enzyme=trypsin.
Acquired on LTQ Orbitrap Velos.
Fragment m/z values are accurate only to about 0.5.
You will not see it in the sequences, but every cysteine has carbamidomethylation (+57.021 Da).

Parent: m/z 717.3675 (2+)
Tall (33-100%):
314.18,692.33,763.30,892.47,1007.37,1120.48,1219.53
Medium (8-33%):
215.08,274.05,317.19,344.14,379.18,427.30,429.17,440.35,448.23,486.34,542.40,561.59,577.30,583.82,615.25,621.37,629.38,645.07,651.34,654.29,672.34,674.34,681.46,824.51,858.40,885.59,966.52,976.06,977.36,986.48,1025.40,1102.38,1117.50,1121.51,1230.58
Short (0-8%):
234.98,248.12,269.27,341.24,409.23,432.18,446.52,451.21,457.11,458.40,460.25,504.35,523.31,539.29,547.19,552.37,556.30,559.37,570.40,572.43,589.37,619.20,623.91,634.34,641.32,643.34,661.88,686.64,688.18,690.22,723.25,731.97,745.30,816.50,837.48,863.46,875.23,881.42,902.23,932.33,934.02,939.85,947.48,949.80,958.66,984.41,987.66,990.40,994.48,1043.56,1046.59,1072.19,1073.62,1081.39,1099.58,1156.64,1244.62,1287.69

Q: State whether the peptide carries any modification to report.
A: None to report.

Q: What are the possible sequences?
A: TLVLDEADEMLGK [near certain]

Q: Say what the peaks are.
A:
m/z 215.08: b2
m/z 314.18: b3
m/z 317.19: y3
m/z 409.23: b4-H2O
m/z 427.30: b4
m/z 448.23: y4
m/z 542.40: b5
m/z 559.37: y5-H2O
m/z 577.30: y5
m/z 643.34: a6
m/z 674.34: y6-H2O
m/z 692.33: y6
m/z 745.30: y7-H2O
m/z 763.30: y7
m/z 892.47: y8
m/z 986.48: b9
m/z 987.66: b9 13C
m/z 990.40: y9-NH3
m/z 1007.37: y9
m/z 1099.58: b10-H2O
m/z 1117.50: b10
m/z 1120.48: y10
m/z 1121.51: y10 13C
m/z 1219.53: y11
m/z 1230.58: b11
m/z 1287.69: b12

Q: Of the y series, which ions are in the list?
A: y3, y4, y5, y6, y7, y8, y9, y10 and y11.